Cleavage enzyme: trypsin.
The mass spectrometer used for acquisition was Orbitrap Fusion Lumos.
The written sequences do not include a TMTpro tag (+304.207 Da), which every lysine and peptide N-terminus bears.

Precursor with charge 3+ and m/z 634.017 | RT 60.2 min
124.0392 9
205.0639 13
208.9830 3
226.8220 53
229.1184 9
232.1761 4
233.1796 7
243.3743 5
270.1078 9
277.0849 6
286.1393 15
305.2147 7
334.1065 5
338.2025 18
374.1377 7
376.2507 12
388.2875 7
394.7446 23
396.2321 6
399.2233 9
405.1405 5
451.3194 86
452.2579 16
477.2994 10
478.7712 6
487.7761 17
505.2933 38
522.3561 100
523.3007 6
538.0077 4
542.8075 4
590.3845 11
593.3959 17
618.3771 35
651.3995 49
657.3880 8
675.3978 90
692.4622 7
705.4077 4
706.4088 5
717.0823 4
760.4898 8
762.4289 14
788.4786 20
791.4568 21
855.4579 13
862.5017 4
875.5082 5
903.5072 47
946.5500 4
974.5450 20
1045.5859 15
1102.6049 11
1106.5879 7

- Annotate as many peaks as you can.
  451.3194,y1
522.3561,y2
651.3995,y3
855.4579,y5
376.2507,b1
505.2933,b2
618.3771,b3
675.3978,b4
788.4786,b5
903.5072,b6
974.5450,b7
1045.5859,b8
1102.6049,b9
791.4568,y5-CH4SO
657.3880,b4-H2O
477.2994,a2
590.3845,a3
760.4898,a5
946.5500,a7
205.0639,internal GM(+15.99)
229.1184,internal LD
277.0849,internal M(+15.99)E
286.1393,internal GLD
334.1065,internal GM(+15.99)E
399.2233,internal LGLD
405.1405,internal AGM(+15.99)E
305.2147,whole tag

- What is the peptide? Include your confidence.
  AELGLDAAGM(+15.99)EAK
How sure: very high, 99%
Likely interfering peptide: ATIDGLENM(+15.99)NSPEM(+15.99)VAAK, charge 4, m/z 633.58; its peaks: y3 593.3959, y4 692.4622, b4 705.4077, b5 762.4289, b6 875.5082